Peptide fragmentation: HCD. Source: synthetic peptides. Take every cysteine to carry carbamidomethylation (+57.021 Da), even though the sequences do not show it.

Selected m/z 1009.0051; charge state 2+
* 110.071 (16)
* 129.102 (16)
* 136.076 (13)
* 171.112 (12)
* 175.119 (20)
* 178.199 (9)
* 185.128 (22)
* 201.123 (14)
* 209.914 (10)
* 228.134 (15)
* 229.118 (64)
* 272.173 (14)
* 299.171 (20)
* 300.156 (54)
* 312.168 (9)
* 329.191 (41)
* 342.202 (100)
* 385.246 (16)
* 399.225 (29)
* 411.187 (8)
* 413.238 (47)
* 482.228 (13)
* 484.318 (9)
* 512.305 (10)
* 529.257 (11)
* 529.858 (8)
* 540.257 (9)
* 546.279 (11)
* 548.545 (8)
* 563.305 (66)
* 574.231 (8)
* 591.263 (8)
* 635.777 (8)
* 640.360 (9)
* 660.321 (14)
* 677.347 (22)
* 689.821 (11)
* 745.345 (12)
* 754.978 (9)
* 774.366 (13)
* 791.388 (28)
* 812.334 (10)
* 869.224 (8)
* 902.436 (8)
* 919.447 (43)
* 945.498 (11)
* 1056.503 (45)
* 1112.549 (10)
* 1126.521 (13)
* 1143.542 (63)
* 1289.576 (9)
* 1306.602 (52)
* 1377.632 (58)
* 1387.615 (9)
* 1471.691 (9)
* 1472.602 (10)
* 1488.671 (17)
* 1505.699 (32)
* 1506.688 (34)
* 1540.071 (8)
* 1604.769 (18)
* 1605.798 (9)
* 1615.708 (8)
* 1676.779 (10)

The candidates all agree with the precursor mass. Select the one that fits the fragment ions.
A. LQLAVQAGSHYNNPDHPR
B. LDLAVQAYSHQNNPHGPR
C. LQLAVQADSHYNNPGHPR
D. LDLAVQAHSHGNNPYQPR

(B)
How many b and y ions match? 2 for A, 18 for B, 5 for C and 11 for D.

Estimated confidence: near certain
Marked peaks: 110.071 is H immonium, 136.076 is Y immonium, 171.112 is int. AV, 175.119 is y1, 185.128 is int. LA, 201.123 is a2, 228.134 is int. VQ, 229.118 is b2, 272.173 is y2, 299.171 is int. AVQ, 300.156 is int. DLA, 312.168 is y3-NH3, 329.191 is y3, 342.202 is b3, 385.246 is a4, 399.225 is int. DLAV, 413.238 is b4, 512.305 is b5, 546.279 is y5-NH3, 563.305 is y5, 640.360 is b6, 660.321 is y6-NH3, 677.347 is y6, 774.366 is y7-NH3, 791.388 is y7, 919.447 is y8, 1056.503 is y9, 1126.521 is y10-NH3, 1143.542 is y10, 1289.576 is y11-NH3, 1306.602 is y11, 1377.632 is y12, 1488.671 is y13-NH3, 1505.699 is y13, 1604.769 is y14